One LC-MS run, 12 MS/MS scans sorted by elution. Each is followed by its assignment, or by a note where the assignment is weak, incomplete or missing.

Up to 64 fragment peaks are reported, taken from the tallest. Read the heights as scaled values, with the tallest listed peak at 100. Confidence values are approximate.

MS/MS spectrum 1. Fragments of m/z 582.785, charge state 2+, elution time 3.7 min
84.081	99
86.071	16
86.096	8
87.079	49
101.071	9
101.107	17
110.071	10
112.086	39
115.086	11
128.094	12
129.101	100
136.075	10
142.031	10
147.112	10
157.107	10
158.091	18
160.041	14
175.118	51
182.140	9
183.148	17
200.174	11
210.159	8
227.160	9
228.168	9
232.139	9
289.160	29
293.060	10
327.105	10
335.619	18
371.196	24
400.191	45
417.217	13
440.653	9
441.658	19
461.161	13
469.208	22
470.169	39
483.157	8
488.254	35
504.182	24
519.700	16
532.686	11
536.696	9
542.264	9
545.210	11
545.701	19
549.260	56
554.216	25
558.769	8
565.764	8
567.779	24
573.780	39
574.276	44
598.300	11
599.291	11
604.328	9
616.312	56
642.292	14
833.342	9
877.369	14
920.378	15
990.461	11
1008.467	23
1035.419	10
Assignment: KVSPDQAQGGR with a sodium ion in place of a proton (+21.982 Da) (unlocalised)
Match confidence: 0.90
Observed mass: 1163.555 Da
Annotation:
mz,ion
84.081,imm K-NH3
101.071,imm Q
101.107,a1+
112.086,imm R-NH3
157.107,y1-H2O+
158.091,y1-NH3+
175.118,y1+
200.174,a2+
210.159,b2-H2O+
228.168,b2+
232.139,y2+
289.160,y3+
400.191,y4-NH3+
417.217,y4+
469.208,y9++
488.254,y5+
549.260,b5+
573.780,precursor-H2O++
574.276,precursor-NH3++
599.291,y6-NH3+
616.312,y6+
833.342,y8-NH3+
920.378,y9-NH3+
990.461,b10+

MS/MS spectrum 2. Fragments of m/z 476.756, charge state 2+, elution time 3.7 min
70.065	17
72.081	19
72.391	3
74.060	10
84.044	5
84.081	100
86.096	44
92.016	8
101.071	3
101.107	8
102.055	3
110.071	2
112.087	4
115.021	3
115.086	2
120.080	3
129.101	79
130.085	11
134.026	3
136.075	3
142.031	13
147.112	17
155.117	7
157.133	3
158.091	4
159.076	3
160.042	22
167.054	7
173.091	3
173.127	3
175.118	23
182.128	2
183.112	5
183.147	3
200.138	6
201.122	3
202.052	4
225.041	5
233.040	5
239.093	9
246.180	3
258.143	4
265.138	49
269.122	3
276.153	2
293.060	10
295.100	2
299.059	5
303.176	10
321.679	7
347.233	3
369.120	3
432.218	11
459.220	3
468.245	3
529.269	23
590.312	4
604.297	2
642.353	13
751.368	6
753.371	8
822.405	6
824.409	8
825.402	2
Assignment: KAYGGETVK
Match confidence: 0.95
PTMs: none | Source protein: Large ribosomal subunit protein bL27 (rpmA, A0A0K2G8Y6) | Observed mass: 951.497 Da
Annotation:
mz,ion
72.081,imm V
74.060,imm T
84.044,imm E-H2O
84.081,imm K-NH3
101.107,a1+
102.055,imm E
129.101,y1-H2O+
130.085,y1-NH3+
136.075,imm Y
147.112,y1+
182.128,b2-H2O+
183.112,b2-NH3+
200.138,b2+
246.180,y2+
258.143,y5-H2O++
468.245,precursor-NH3++
590.312,y6+
753.371,y7+
824.409,y8+

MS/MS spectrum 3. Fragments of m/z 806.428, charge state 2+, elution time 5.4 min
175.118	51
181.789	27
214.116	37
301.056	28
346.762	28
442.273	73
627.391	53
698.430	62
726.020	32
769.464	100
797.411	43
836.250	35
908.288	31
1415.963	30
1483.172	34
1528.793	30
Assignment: VNQEENKAAGKPAVR picked at isotope +1
Match confidence: 0.90
PTMs: none | Source protein: ATP synthase subunit beta (atpD, A0A0K2G7Z8) | Observed mass: 1610.841 Da (M+1 peak)
Annotation:
mz,ion
175.118,y1+
214.116,b2+
442.273,y4+
627.391,y6+
698.430,y7+
769.464,y8+
797.411,precursor-NH3++

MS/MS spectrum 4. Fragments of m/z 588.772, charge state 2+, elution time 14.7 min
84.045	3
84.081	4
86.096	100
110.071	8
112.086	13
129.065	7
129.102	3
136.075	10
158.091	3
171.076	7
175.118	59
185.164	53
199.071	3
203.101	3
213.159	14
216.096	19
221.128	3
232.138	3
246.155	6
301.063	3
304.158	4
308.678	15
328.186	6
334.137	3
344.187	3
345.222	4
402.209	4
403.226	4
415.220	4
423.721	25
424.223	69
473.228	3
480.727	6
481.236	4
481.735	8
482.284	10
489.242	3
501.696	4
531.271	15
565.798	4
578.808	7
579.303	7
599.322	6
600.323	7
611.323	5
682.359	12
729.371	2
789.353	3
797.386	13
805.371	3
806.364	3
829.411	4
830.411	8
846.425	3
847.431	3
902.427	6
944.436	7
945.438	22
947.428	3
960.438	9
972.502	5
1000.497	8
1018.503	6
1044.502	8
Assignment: TNYDAEHVAR picked at isotope +1
Match confidence: 0.99
PTMs: none | Source protein: Phospho-2-dehydro-3-deoxyheptonate aldolase (aroF, A0A0K2GFW6) | Observed mass: 1175.529 Da (M+1 peak)
Annotation:
mz,ion
84.045,imm E-H2O
110.071,imm H
112.086,imm R-NH3
136.075,imm Y
158.091,y1-NH3+
175.118,y1+
199.071,b2-NH3+
216.096,b2+
246.155,y2+
345.222,y3+
480.727,y8++
482.284,y4+
611.323,y5+
682.359,y6+
797.386,y7+
960.438,y8+

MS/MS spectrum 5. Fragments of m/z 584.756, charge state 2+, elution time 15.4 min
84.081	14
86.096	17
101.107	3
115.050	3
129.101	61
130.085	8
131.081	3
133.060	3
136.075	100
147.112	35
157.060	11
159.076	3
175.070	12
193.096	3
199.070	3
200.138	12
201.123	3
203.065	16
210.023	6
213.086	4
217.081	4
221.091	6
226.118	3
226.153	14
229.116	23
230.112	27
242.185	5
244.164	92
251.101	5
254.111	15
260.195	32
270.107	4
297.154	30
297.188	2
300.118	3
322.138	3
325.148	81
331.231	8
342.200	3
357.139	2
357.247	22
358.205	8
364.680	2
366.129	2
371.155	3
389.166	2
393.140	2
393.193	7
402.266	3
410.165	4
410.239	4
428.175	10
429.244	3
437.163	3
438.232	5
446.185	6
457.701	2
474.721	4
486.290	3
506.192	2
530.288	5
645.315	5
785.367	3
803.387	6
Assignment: SDYGTDTAKPN
Match confidence: 0.98
PTMs: none | Source protein: Uncharacterized protein (NITMOv2_1768, A0A0K2GB67) | Observed mass: 1167.497 Da
Annotation:
mz,ion
84.081,imm K-NH3
101.107,imm K
115.050,y1-H2O+
133.060,y1+
136.075,imm Y
175.070,a2+
203.065,b2+
213.086,y2-NH3+
230.112,y2+
297.188,int. AKP
322.138,int. YGT
358.205,y3+
364.680,y7-H2O++
366.129,b3+
389.166,int. TDTA
393.193,y8-H2O++
429.244,y4+
437.163,int. DYGT
474.721,y9-H2O++
530.288,y5+
645.315,y6+
785.367,y8-H2O+
803.387,y8+

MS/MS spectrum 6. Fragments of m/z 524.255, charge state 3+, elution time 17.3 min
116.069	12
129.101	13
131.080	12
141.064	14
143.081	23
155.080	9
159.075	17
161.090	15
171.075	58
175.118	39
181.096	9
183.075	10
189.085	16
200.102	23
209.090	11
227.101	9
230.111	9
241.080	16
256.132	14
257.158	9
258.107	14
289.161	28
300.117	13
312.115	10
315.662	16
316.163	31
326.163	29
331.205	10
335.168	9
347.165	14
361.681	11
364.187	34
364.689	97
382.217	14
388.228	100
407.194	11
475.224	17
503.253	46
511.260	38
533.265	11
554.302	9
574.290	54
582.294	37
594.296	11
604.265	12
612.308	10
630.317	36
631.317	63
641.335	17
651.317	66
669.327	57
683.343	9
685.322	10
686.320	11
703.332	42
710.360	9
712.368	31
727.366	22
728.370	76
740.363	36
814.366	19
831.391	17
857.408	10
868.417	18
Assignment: [Carbamidomethyl]-RPAEASAQEADGGRV
Match confidence: 0.70
Not ruled out: none of these (0.30)
Observed mass: 1569.743 Da
Annotation:
mz,ion
131.080,int. AS-CO
141.064,int. AS-H2O
159.075,int. AS
200.102,int. AQ
230.111,int. ASA
256.132,b4++
257.158,y2-NH3+
258.107,int. QE
326.163,b6-H2O++
331.205,y3+
335.168,b6++
361.681,b7-H2O++
382.217,b3+
388.228,y4+
407.194,y8-H2O++
503.253,y5+
511.260,b4+
554.302,a5+
574.290,y6+
582.294,b5+
641.335,a6+
651.317,b6-H2O+
669.327,b6+
685.322,y7-H2O+
703.332,y7+
712.368,a7+
740.363,b7+
814.366,y8-NH3+
831.391,y8+
868.417,b8+

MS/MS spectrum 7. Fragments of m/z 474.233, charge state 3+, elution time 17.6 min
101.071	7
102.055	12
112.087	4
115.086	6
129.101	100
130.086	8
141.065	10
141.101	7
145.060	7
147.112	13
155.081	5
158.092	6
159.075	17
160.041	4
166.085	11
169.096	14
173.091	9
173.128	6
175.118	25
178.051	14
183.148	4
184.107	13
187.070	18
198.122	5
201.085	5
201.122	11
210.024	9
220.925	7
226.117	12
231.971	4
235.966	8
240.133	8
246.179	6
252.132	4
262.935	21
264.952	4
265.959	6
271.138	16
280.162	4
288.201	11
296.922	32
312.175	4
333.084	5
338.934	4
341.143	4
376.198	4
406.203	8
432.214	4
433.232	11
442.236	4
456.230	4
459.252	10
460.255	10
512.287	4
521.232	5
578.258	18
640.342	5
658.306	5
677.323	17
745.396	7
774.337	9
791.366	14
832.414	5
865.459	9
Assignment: GEEPAAPQQTVHR picked at isotope +1
Match confidence: 0.90
PTMs: none | Source protein: Protein translocase subunit SecA (secA, A0A0K2G7Q5) | Observed mass: 1419.677 Da (M+1 peak)
Annotation:
mz,ion
101.071,imm Q
102.055,imm E
112.087,imm R-NH3
158.092,y1-NH3+
159.075,a2+
175.118,y1+
187.070,b2+
312.175,y2+
376.198,y6-NH3++
433.232,y7++
512.287,y4+
640.342,y5+
865.459,y7+

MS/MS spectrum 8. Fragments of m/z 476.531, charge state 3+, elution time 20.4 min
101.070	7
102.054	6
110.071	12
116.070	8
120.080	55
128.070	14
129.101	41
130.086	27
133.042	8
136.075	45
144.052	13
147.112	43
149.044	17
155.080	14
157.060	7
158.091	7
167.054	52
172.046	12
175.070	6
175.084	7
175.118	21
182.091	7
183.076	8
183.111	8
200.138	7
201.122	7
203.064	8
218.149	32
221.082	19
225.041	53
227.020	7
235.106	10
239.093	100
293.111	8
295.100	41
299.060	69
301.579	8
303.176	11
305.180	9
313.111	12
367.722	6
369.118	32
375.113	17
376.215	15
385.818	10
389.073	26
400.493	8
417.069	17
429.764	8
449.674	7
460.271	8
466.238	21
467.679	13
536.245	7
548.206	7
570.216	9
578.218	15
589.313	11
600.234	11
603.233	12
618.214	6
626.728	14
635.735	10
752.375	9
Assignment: IDTAEQEHYAGR + a calcium ion in place of two protons (+37.947 Da) (site open)
Match confidence: 0.40
Not ruled out: none of these (0.60)
Observed mass: 1426.571 Da
Annotation:
mz,ion
101.070,imm Q
102.054,imm E
110.071,imm H
136.075,imm Y
158.091,y1-NH3+
175.118,y1+
201.122,a2+
303.176,y3+
400.493,y10+++
449.674,y7++
466.238,y4+
600.234,y10++

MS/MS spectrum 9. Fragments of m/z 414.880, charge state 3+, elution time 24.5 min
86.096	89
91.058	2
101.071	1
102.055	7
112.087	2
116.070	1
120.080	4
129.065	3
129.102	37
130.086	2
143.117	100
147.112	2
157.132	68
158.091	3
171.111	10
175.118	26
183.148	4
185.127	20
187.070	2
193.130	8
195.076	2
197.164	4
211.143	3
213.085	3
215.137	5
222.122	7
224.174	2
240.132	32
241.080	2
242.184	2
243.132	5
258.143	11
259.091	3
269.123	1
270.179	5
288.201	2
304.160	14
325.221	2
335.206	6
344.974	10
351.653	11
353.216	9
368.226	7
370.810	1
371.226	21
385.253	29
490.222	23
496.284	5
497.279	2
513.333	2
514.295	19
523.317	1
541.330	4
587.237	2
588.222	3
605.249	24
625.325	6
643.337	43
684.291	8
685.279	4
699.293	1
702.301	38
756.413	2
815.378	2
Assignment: GIEKLPN[Deamidated]GEER
Match confidence: 0.99
PTMs: deamidation on N7 | Source protein: 3-isopropylmalate dehydrogenase (leuB, A0A0K2G8M7) | Observed mass: 1241.618 Da
Annotation:
mz,ion
86.096,imm L/I
102.055,imm E
112.087,imm R-NH3
143.117,a2+
158.091,y1-NH3+
171.111,b2+
175.118,y1+
183.148,int. LP-CO
187.070,int. GE
211.143,int. LP
213.085,int. PN[Deamidated]
215.137,int. IE-CO
240.132,int. EK-H2O
241.080,int. EE-H2O
242.184,int. KL
243.132,int. IE
258.143,int. EK
259.091,int. EE
304.160,y2+
351.653,y6++
353.216,int. IEK-H2O
371.226,int. IEK
490.222,y4+
513.333,a5+
523.317,b5-H2O+
541.330,b5+
587.237,y5-H2O+
588.222,y5-NH3+
605.249,y5+
684.291,y6-H2O+
685.279,y6-NH3+
702.301,y6+
815.378,y7+

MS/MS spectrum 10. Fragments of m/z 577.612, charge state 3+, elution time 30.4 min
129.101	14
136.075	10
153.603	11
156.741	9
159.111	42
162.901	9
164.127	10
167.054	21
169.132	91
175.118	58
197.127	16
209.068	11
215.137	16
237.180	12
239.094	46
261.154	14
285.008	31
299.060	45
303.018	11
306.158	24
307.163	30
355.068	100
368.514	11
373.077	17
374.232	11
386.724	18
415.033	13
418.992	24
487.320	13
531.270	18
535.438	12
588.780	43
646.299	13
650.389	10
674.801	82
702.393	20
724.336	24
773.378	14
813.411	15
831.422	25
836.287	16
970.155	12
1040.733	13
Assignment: SVPVGN[Deamidated]DSSDNVEVRR
Match confidence: 0.90
PTMs: deamidation on N6 | Source protein: Serine--tRNA ligase (serS, A0A0K2GAW0) | Observed mass: 1729.814 Da
Annotation:
mz,ion
159.111,a2+
175.118,y1+
386.724,y6++
531.270,y9++
588.780,y10++
646.299,y11++
674.801,y12++
724.336,y13++

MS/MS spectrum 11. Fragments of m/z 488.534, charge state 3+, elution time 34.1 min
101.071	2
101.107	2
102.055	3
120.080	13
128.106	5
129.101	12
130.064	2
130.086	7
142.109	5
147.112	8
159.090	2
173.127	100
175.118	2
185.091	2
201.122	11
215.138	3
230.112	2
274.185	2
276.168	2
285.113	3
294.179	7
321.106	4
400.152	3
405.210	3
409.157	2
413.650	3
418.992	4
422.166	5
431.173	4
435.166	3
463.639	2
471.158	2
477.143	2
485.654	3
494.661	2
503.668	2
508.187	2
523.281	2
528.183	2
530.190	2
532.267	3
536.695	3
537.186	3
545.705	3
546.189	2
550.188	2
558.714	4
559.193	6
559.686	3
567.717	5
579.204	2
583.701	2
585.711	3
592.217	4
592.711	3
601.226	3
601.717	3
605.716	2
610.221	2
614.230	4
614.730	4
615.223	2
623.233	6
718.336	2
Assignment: SLETGDANDTQFK, carrying a calcium ion in place of two protons (+37.947 Da) at an undetermined site
Match confidence: 0.40
Not ruled out: none of these (0.60)
Observed mass: 1462.580 Da
Annotation:
mz,ion
101.071,imm Q
101.107,imm K
102.055,imm E
120.080,imm F
129.101,y1-H2O+
130.086,y1-NH3+
147.112,y1+
173.127,a2+
201.122,b2+
230.112,int. TQ
276.168,y2-H2O+
294.179,y2+
405.210,y3-NH3+
508.187,y9-H2O++
523.281,y4+
558.714,y10-H2O++
567.717,y10++
623.233,y11-H2O++

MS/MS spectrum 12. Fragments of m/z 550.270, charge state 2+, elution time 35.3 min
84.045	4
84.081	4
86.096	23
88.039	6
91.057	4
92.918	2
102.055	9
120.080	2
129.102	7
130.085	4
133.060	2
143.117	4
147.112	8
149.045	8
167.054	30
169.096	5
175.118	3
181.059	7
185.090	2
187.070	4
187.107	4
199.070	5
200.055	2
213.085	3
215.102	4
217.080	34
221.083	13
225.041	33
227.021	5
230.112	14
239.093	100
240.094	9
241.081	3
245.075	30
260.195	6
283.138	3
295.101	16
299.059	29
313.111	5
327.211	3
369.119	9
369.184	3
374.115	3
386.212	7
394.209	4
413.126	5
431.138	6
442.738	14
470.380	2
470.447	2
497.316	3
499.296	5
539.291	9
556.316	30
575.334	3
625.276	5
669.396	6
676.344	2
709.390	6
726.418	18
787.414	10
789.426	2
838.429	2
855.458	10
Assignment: DEEGLGIRPN
Match confidence: 0.99
PTMs: none | Source protein: Iron(III) dicitrate transport protein FecA (fecA, A0A0K2G9R9) | Observed mass: 1098.525 Da
Annotation:
mz,ion
84.045,imm E-H2O
86.096,imm L/I
88.039,a1+
102.055,imm E
133.060,y1+
213.085,y2-NH3+
217.080,a2+
230.112,y2+
245.075,b2+
327.211,int. GIR
369.184,y3-NH3+
374.115,b3+
386.212,y3+
413.126,b4-H2O+
431.138,b4+
499.296,y4+
539.291,y5-NH3+
556.316,y5+
669.396,y6+
709.390,y7-NH3+
726.418,y7+
838.429,y8-NH3+
855.458,y8+

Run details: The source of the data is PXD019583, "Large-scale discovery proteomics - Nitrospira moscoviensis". The analysed material came from Nitrospira moscoviensis. Recorded for this sample: run type: fraction series; strain: M-1; genome: NZ_CP011801.1; material: cells; medium: NOB mineral salts medium with nitrite; setting: membrane bioreactor, steady state; extract: soluble protein fraction, high pH reversed-phase fractionated; fraction: high pH fraction 1. Protein cleavage by trypsin. Spectra were acquired on Q Exactive.